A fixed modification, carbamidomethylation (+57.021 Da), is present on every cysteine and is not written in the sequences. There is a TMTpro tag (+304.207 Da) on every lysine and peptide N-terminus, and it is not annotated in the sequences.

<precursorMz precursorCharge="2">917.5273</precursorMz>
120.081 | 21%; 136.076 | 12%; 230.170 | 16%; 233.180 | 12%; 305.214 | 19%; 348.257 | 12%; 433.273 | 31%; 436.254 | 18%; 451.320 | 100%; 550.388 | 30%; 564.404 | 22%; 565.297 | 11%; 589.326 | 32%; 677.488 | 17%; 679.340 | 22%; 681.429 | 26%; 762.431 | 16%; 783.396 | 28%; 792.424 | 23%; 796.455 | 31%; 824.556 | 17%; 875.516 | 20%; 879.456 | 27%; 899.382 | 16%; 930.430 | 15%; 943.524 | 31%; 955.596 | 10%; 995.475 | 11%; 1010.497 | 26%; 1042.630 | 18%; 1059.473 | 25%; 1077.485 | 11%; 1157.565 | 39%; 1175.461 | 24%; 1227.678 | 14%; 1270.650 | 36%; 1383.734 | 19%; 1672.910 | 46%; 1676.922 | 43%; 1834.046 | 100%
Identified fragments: 451.32 y1 +K; 564.40 y2 +I; 677.49 y3 +L; 824.56 y4 +F; 955.60 y5 +M; 1042.63 y6 +S; 436.25 b1 +M; 565.30 b2 +E; 679.34 b3 +N; 792.42 b4 +L; 879.46 b5 +S; 1010.50 b6 +M; 1157.57 b7 +F; 1270.65 b8 +L; 1383.73 b9 +I; 1834.05 parent; 120.08 F immonium; 305.21 whole tag
Candidate: MENLSMFLIK
Confidence: 99%
Modifications: only the fixed ones
Formula: C71[13C]14H142N14[15N]4O21S2
Precursor error: +0.6 ppm
Organism: Rattus norvegicus
Measured neutral mass: 1833.040 Da
Residues the ladder does not order: none

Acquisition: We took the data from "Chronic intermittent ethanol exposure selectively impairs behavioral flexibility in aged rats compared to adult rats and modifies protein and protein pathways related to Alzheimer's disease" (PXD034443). The sample was taken from Rattus norvegicus. Conditions of this sample: material: hippocampus; time: aged (70 weeks old at start); tmt mix: ethanol gavage and water gavage rats; fraction: 21. Cleaved with trypsin. The peptides were measured on Q Exactive HF.